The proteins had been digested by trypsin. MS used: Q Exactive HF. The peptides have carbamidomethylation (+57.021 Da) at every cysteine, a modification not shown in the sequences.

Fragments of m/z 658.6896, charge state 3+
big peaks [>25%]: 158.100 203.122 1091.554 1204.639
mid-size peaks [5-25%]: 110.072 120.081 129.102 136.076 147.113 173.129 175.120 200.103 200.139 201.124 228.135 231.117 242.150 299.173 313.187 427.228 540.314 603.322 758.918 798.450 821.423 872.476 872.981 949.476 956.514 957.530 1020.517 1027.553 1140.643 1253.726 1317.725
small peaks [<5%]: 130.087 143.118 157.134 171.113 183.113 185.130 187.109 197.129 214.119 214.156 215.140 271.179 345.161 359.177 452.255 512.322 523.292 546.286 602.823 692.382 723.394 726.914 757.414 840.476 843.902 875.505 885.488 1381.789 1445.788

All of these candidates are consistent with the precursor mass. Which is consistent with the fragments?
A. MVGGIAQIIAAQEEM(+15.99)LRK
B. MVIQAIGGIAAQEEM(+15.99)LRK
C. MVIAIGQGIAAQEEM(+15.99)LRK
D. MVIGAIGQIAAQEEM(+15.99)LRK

A

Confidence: firm
Labelled peaks:
ion	m/z
y1-H2O	129.102
y1-NH3	130.087
internal GI-CO	143.118
y1	147.113
internal IA-CO	157.134
internal GI	171.113
internal IA	185.130
internal AQ	200.103
y3-NH3++	200.139
a2	203.122
internal VGG	214.119
internal QI-CO	214.156
internal GGI	228.135
b2	231.117
internal QI	242.150
internal GGIA	299.173
internal IAQ	313.187
b4	345.161
y9++	546.286
y10++	602.823
y10++ 13C	603.322
y5	692.382
y12++	723.394
y13-CH4SO++	726.914
y13++	758.918
y6	821.423
y16-CH4SO++	840.476
y16++	872.476
y16++ 13C	872.981
y7-CH4SO	885.488
y7	949.476
y8-CH4SO	956.514
y8	1020.517
y9-CH4SO	1027.553
y9	1091.554
y10-CH4SO	1140.643
y10	1204.639
y11-CH4SO	1253.726
y11	1317.725
y12-CH4SO	1381.789
y12	1445.788